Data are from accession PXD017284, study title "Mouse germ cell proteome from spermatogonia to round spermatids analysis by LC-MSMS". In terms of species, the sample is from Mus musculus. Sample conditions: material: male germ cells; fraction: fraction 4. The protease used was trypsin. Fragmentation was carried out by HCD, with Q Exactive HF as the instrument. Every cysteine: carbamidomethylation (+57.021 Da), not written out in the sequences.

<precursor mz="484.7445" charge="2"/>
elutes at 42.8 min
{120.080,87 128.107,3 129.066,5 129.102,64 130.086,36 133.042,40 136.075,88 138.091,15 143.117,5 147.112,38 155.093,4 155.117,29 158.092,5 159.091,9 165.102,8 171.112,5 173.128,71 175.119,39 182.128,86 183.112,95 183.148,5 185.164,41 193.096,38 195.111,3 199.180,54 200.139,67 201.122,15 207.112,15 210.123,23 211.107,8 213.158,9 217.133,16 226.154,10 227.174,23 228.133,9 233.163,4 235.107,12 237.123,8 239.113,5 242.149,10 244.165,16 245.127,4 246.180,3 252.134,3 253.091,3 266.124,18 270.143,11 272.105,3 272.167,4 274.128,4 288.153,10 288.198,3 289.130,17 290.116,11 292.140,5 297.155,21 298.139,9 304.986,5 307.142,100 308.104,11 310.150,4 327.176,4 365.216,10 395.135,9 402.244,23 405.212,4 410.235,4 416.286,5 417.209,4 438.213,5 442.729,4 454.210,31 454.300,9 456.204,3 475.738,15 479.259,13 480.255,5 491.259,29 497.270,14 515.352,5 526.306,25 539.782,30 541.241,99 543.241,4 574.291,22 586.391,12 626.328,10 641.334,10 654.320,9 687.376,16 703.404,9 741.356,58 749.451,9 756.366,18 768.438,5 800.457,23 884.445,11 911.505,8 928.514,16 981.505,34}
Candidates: {"QVSISFCK": 0.99}
Modified residues: only the fixed ones; Calculated mass: 967.4797 Da; Bonds covered: 6 of 7; Protein match: 60S ribosomal export protein NMD3 (Nmd3, Q99L48); Position in protein: 49-56; Species: Mus musculus; Measured neutral mass: 967.474 Da
Assignments:
120.08,immonium F
129.10,y1-H2O
130.09,y1-NH3
133.04,immonium C(cam)
147.11,y1
200.14,a2
210.12,b2-H2O
211.11,b2-NH3
228.13,b2
270.14,int(SIS-H2O)
288.15,int(SIS)
289.13,y2-H2O
290.12,y2-NH3
297.16,b3-H2O
298.14,b3-NH3
307.14,y2
395.14,int(SFC)
410.24,b4-H2O
454.21,y3
475.74,precursor-H2O 2+
497.27,b5-H2O
541.24,y4
654.32,y5
741.36,y6